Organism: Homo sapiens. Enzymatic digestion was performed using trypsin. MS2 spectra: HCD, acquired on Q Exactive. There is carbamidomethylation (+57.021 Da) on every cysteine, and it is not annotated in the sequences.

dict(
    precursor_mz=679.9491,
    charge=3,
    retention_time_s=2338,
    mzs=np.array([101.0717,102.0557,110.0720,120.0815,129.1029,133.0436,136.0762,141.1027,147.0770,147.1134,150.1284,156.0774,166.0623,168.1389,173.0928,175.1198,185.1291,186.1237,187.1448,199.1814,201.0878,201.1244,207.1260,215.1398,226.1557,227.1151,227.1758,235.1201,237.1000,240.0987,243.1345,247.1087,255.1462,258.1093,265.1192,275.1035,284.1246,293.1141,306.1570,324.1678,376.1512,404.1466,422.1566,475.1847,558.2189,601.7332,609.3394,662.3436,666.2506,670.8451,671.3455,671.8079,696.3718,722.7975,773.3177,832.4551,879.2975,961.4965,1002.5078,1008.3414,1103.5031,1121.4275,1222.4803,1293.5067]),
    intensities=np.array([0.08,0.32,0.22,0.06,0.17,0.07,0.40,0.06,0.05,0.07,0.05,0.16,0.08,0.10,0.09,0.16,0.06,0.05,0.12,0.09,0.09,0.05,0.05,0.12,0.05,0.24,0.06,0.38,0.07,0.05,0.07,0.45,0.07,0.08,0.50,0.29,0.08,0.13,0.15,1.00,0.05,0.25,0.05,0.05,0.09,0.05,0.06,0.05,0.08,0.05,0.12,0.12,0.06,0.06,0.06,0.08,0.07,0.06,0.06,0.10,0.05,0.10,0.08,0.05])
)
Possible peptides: {"EYEATLEECCAKDDPHA": 0.99}
Mods: only the fixed ones
Explained intensity: 58%
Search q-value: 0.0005
Protein's organism: Bos taurus
Observed mass: 2036.825 Da
Cleavage: one end was not made by the enzyme
Order not shown by the fragments: E1-Y2, E8-D14, H16-A17
Annotated peaks: 102.06 (a1) | 110.07 (imm H) | 133.04 (imm C(cam)) | 136.08 (imm Y) | 173.09 (internal-AT) | 187.14 (internal-TL-CO) | 201.09 (internal-EA) | 207.13 (internal-PH-CO) | 215.14 (internal-TL) | 227.12 (y2) | 235.12 (internal-PH) | 243.13 (internal-LE) | 265.12 (a2) | 275.10 (b2-H2O) | 293.11 (b2) | 306.16 (y3-H2O) | 324.17 (y3) | 404.15 (b3-H2O) | 422.16 (b3) | 475.18 (b4-H2O) | 601.73 (y10^2) | 666.25 (y11^2) | 722.80 (y12^2) | 773.32 (y13^2)